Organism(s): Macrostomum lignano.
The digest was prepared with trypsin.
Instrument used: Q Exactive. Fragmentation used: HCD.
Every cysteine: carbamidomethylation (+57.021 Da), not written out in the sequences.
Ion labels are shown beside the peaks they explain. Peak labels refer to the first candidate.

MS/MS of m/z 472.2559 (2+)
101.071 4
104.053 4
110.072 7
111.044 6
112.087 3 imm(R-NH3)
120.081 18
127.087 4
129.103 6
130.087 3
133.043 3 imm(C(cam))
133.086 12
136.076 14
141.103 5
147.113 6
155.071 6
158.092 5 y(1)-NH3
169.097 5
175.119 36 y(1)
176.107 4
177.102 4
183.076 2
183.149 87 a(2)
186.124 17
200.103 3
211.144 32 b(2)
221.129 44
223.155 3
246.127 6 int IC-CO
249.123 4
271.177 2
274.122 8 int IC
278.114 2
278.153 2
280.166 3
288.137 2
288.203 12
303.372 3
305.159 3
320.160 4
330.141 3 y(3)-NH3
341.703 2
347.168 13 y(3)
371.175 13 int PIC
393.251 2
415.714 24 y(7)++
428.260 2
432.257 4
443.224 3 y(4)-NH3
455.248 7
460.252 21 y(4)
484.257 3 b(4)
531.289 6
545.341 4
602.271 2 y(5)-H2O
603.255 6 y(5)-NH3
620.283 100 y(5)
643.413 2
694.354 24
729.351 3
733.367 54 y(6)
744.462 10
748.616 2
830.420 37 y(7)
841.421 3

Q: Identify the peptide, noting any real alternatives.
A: IPICIGDR, probability 99%

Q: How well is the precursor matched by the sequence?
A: The expected m/z is 472.2551, making the error +1.7 ppm.

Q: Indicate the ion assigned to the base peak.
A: The peak at m/z 620.283 is assigned to y(5), which represents the last 5 residues (CIGDR), charge 1+.

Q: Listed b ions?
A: b2 and b4.

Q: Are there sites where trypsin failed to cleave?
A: No, none.